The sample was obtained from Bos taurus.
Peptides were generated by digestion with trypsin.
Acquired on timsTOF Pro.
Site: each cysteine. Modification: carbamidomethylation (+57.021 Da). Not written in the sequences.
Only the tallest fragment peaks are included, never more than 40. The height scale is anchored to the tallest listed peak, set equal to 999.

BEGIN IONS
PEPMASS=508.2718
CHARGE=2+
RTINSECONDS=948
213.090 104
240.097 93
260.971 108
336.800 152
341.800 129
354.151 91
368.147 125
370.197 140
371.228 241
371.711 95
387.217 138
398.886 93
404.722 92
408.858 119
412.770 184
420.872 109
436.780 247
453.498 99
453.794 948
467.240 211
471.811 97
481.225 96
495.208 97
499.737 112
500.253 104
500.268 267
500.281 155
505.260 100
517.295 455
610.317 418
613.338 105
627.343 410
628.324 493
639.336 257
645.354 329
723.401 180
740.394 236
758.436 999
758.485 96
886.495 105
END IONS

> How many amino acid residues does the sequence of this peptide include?
Residues: 8.

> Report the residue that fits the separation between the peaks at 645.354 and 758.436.
The step is 113.082; leucine or isoleucine (L/I) has residue mass 113.084 and matches it.

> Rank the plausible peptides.
EQLQQEIK (99%)

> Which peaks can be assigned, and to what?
{"240.097": "b2-H2O", "371.228": "y3-H2O", "500.268": "y4-NH3", "517.295": "y4", "627.343": "y5-H2O", "628.324": "y5-NH3", "645.354": "y5", "758.436": "y6", "886.495": "y7"}

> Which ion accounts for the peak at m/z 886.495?
The peak at m/z 886.495 is assigned to y7, which represents the last 7 residues (QLQQEIK), charge 1+.

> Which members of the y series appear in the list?
y4, y5, y6 and y7.